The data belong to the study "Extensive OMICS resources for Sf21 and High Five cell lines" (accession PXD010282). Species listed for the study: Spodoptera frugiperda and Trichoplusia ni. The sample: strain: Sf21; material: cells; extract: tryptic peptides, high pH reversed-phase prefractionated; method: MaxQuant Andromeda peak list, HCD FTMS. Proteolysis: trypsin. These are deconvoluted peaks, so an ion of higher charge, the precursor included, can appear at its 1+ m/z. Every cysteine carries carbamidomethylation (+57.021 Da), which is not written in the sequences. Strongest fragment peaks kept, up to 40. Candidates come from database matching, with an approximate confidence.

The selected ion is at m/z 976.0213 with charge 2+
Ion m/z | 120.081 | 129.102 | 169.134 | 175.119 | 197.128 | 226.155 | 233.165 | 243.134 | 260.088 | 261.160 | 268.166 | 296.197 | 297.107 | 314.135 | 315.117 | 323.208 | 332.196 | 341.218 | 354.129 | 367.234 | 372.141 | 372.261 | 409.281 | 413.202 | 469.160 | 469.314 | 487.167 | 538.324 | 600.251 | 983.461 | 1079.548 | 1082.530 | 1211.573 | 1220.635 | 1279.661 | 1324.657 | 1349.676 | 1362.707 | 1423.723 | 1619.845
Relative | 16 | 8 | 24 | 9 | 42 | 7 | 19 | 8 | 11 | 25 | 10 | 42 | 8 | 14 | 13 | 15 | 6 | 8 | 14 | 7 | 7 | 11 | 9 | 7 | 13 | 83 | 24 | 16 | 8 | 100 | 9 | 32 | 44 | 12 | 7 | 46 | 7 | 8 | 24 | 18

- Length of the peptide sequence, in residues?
  Peptide length = 17 residues.

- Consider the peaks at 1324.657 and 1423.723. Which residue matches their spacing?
  The spacing of 99.066 matches valine (V), whose residue mass is 99.068.

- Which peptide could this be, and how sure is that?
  {"FLAPVVIEVPIYTSSCR": 0.99}

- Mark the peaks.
  y(1) at 175.12 | y(8) at 983.46 | y(9) at 1082.53 | y(10) at 1211.57 | y(11) at 1324.66 | y(12) at 1423.72 | y(14) at 1619.85 | b(2) at 261.16 | b(3) at 332.20 | a(2) at 233.17 | int(PV-CO) at 169.13 | int(PV) at 197.13 | int(IE) at 243.13 | int(APV) at 268.17 | int(PVV) at 296.20 | int(APVV) at 367.23 | int(PVVI) at 409.28 | int(PVVIE) at 538.32 | immonium F at 120.08

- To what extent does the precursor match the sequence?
  The theoretical m/z is 976.0215, which gives an error of -0.2 ppm.

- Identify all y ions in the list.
  y1, y8, y9, y10, y11, y12 and y14.

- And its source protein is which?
  Ankyrin-3 isoform X1 (LOC118280717, A0A9R0DXM4, Spodoptera frugiperda), residues 985 to 1001 (shared; other genes: 1).

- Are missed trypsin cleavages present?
  None present.